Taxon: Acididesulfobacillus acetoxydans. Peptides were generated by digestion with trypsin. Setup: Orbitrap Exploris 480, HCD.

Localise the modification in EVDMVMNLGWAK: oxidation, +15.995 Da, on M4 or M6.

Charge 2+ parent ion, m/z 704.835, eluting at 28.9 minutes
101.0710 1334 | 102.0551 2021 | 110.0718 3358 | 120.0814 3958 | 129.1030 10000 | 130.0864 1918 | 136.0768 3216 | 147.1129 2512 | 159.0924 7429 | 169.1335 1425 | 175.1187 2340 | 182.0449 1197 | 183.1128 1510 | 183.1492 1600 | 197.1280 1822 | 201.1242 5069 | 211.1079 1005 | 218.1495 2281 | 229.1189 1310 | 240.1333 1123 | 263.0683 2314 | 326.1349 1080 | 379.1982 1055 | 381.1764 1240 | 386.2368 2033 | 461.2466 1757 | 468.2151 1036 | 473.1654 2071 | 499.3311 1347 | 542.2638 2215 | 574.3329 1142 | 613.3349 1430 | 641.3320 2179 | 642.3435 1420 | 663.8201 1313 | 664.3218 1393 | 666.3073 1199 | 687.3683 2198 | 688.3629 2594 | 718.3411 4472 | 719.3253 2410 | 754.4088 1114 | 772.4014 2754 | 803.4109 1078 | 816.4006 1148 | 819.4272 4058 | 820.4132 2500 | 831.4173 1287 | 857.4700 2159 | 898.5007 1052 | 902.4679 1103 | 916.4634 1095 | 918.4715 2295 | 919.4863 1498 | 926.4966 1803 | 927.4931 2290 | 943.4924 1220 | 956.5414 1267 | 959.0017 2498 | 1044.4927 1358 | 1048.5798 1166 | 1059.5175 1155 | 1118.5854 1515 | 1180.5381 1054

site: M4 | peptide: EVDM[Oxidation]VMNLGWAK. Supporting ion data: y7 at 819.4272 and y8 at 918.4715. Fit: M4, not M6.

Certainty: 99%
Ions assigned:
ion	m/z
y1	147.1129
y2	218.1495
y4	461.2466
y5	574.3329
y7	819.4272
y8	918.4715
y10	1180.5381
b2	229.1189
y1-H2O	129.1030
y1-NH3	130.0864
b2-H2O	211.1079
b3-H2O	326.1349
b4-H2O	473.1654
a1	102.0551
a2	201.1242
imm. W	159.0924
Further peaks fit a co-eluting peptide: QRQEVLTAWPTGKEVDFDEAVAYQKELPAAK, 5+, precursor 704.37. Ions: y4 386.2368, b4 542.2638, b5 641.3320, b8 926.4966